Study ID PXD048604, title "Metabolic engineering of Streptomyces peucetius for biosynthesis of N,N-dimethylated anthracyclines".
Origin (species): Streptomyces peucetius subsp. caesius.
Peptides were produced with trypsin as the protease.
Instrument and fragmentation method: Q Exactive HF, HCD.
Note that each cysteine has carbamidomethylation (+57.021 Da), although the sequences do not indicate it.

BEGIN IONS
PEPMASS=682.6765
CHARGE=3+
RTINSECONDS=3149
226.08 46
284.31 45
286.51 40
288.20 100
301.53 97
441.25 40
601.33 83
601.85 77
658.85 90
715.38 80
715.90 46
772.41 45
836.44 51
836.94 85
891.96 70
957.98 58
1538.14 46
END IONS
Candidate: MDQNQLDILWSEREIR
P(correct): 90%
Modifications: none | Theoretical neutral mass: 2045.0000 Da | Explained intensity: 60% | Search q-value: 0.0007 | Measured neutral mass: 2045.008 Da
Ions assigned:
288.20,y2
658.85,y10++
836.94,y13++ 13C
601.33,y9++
715.38,y11++
891.96,y14-NH3++
957.98,y15++
836.44,y13++
772.41,y6-NH3